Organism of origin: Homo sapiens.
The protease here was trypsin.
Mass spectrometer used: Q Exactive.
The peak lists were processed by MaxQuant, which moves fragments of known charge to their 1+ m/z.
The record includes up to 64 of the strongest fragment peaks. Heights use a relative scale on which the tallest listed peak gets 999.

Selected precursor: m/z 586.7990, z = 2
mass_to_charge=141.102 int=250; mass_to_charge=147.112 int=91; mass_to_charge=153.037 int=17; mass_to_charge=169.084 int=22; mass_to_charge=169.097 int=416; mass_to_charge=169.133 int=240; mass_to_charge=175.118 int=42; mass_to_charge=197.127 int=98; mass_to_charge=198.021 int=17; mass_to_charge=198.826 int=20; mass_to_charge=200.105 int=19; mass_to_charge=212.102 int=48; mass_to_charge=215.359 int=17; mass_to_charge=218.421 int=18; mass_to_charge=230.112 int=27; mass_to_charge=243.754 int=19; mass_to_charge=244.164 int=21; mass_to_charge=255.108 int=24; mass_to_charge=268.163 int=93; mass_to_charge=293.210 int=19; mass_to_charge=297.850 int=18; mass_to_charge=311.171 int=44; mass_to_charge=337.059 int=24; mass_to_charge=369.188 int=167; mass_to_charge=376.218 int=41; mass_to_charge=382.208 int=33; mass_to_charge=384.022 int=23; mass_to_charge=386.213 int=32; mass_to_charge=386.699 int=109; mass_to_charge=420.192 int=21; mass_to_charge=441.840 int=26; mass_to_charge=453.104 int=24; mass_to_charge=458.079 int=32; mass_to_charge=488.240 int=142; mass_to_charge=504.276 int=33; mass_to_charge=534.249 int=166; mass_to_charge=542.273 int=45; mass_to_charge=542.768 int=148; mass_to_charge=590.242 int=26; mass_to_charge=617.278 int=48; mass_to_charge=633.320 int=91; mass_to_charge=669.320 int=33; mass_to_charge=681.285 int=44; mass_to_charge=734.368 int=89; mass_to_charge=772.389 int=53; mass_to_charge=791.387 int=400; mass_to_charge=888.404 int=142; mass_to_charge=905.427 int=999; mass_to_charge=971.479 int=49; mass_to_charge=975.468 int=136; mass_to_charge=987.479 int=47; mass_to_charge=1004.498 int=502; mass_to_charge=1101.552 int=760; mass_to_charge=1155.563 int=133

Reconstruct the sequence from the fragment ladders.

The precursor, m/z 586.7990 with charge state 2+, has neutral mass 1171.583 Da.

For the y series, read from the C-terminus and start from water plus a proton (19.018):
y1 147.112: +128.094 = K
y3 376.218: +229.106 = a gap consistent with Q + T
y4 504.276: +128.058 = Q
y5 633.320: +129.044 = E
y6 734.368: +101.048 = T
y7 791.387: +57.019 = G
y8 905.427: +114.040 = N
y9 1004.498: +99.071 = V
y10 1101.552: +97.054 = P
From the final y ion to the full peptide (MH+): 71.04 = A

b series | from N-terminus | start H+ (1.007):
b2 169.097: +168.090 = a gap consistent with A + P
b3 268.163: +99.066 = V
b4 382.208: +114.045 = N
b 669.320: +287.112 = a gap consistent with T + W

These steps get as far as APVNGTEQ{229.106}K, leaving the gaps open.

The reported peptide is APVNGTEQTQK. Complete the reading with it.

229.106 = TQ (calculated 229.106)
The whole peptide comes to 1171.583 Da, against 1171.583 measured.

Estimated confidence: very strong, 99%
Ion assignments: a(2) (141.102), y(1) (147.112), b(2) (169.097), internal-PV-CO (169.133), internal-PV (197.127), internal-QT-H2O (212.102), internal-QT (230.112), b(3) (268.163), internal-PVN (311.171), y(3) (376.218), b(4) (382.208), y(4) (504.276), y(10)-H2O++ (542.273), y(10)-NH3++ (542.768), y(5) (633.320), b(7) (669.320), y(6) (734.368), y(7) (791.387), y(8)-NH3 (888.404), y(8) (905.427), y(9)-NH3 (987.479), y(9) (1004.498), y(10) (1101.552)